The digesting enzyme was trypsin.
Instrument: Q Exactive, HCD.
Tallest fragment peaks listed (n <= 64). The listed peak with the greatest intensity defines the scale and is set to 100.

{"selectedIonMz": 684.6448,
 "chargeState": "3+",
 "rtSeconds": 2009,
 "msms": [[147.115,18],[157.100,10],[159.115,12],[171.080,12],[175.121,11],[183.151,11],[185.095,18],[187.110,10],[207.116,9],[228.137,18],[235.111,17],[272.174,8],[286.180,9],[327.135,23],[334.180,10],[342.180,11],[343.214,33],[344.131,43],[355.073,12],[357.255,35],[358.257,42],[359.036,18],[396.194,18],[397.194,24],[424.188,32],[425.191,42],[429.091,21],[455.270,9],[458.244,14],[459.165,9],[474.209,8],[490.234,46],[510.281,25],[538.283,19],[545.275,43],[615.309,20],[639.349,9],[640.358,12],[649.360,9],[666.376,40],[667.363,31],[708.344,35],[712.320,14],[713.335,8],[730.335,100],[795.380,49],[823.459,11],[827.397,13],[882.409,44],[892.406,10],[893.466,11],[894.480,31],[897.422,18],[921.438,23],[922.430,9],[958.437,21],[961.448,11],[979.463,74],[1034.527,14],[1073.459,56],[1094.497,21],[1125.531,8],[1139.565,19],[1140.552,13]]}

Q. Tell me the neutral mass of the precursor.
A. 2050.913 Da, i.e. (m/z − 1.00728) × 3.

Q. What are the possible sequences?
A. KDEELDPMDPSSYSDAPR
Match confidence: 0.99
Lower-ranked matches: n/a

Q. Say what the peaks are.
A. 730.335 is b6, 979.463 is y9, 1073.459 is b9, 795.380 is y7, 490.234 is y9^2+, 882.409 is y8, 344.131 is internal DPM, 545.275 is y5, 708.344 is y6, 343.214 is y3, 1094.497 is y10, 958.437 is b8, 615.309 is b5, 458.244 is y4, 712.320 is b6-18, 827.397 is b7, 175.121 is y1, 961.448 is y9-18, 459.165 is internal DPMD, 272.174 is y2

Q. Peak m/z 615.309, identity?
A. The identity of the m/z 615.309 peak is b5: the first 5 residues (KDEEL), charge 1+.

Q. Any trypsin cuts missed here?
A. 1, namely after K1.

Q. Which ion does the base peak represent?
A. The peak at m/z 730.335 is assigned to b6, which represents the first 6 residues (KDEELD), charge 1+.

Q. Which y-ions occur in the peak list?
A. y1, y2, y3, y4, y5, y6, y7, y8, y9 and y10.